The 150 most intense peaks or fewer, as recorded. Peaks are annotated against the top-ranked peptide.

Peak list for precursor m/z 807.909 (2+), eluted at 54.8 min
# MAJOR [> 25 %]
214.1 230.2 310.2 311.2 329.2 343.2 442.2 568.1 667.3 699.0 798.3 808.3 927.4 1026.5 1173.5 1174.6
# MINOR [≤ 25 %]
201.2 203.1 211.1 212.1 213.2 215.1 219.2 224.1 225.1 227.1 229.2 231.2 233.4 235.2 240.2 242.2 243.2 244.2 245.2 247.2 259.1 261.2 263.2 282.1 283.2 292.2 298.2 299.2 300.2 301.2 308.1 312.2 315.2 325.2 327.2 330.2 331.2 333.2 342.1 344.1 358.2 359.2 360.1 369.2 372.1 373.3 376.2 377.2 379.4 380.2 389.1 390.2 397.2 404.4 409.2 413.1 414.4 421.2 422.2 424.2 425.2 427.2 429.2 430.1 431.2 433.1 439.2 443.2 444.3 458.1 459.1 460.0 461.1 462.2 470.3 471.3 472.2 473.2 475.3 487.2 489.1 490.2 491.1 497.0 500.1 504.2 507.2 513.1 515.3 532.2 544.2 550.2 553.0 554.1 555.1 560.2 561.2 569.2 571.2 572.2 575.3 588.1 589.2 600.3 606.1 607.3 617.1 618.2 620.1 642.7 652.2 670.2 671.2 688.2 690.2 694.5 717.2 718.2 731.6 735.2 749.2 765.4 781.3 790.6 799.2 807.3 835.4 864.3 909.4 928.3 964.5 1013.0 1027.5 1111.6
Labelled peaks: 310.2 is y2 +YK, 439.2 is y3 +E, 568.1 is y4 +E, 667.3 is y5 +V, 798.3 is y6 +M, 927.4 is y7 +E, 1026.5 is y8 +V, 1173.5 is y9 +F, 201.2 is b2 +VT, 329.2 is b3 +Q, 442.2 is b4 +L, 589.2 is b5 +F, 292.2 is y2-18, 421.2 is y3-18, 781.3 is y6-17, 909.4 is y7-18, 311.2 is b3-18, 424.2 is b4-18, 425.2 is b4-17, 569.2 is y4 13C, 799.2 is y6 13C, 928.3 is y7 13C, 1027.5 is y8 13C, 1174.6 is y9 13C
Rank 1: VTQLFVEMVEEYK
Est. probability: 99%
Mods: none
Molecular formula: C74H115N15O23S
Matched intensity: 40%
Backbone bonds with an ion: 10 of 12
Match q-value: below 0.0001
Protein's organism: Bacillus subtilis
Neutral mass: 1613.803 Da
Residues whose order the peaks leave open: V1-T2, Y12-K13

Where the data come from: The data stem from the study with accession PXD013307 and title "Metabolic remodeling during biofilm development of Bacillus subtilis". The origin of the sample is Bacillus subtilis subsp. subtilis NCIB 3610 = ATCC 6051 = DSM 10. The sample: strain: NCIB 3610; material: pellicle biofilm cells; time: 32 h. Digest: trypsin. Peptides were fragmented with HCD. Fragments were measured at unit resolution, so match them within 0.5 m/z.